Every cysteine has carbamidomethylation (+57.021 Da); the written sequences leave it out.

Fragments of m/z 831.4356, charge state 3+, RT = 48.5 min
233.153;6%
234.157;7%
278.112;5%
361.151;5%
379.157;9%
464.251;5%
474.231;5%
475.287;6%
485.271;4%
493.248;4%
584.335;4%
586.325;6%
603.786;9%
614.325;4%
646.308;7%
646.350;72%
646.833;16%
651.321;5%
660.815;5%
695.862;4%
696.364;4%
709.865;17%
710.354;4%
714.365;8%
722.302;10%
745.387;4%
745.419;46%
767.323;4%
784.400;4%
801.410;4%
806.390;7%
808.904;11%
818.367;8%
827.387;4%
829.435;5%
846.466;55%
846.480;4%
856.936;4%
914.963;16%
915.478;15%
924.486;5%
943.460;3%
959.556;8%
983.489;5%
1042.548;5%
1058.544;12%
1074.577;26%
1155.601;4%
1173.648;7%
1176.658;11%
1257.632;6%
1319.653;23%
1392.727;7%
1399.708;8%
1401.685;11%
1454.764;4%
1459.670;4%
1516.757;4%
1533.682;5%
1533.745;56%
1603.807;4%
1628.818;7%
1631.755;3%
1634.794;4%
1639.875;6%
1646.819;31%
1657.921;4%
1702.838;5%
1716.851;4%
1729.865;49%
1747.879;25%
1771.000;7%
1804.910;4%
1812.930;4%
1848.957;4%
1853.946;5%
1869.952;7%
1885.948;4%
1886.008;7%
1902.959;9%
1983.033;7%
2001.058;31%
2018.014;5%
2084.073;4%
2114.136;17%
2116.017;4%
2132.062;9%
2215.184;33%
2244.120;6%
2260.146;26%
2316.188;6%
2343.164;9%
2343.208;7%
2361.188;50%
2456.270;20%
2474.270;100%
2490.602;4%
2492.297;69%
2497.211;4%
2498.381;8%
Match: YNTIDDLKDQIVDLTVGNNKTL, probability 99%
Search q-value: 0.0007
Organism: Homo sapiens
Ion assignments:
ion	m/z
y2	233.153
b2	278.112
b3-H2O	361.151
b3	379.157
b4-H2O	474.231
y4	475.287
internal LKDQ	485.271
b10^2	603.786
y6	646.350
b11-H2O^2	651.321
b12^2	709.865
b6	722.302
y7	745.419
b7-NH3	818.367
y8-NH3	829.435
y8	846.466
b16-H2O^2	914.963
b16-NH3^2	915.478
y9	959.556
y10	1074.577
y11	1173.648
b11	1319.653
b12-NH3	1401.685
b13	1533.745
b14-H2O	1628.818
y15-H2O	1639.875
b14	1646.819
y15	1657.921
b15-H2O	1729.865
b15	1747.879
y16	1771.000
b17-H2O	1885.948
y17	1886.008
y18-H2O	1983.033
y18	2001.058
b18	2018.014
y19	2114.136
b19	2132.062
y20	2215.184
b20	2260.146
b21-H2O	2343.164
b21	2361.188
prec	2492.297

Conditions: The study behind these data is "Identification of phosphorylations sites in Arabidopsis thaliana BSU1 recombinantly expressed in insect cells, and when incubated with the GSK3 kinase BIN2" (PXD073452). The sample was sourced from Arabidopsis thaliana. Protease for the digest: chymotrypsin.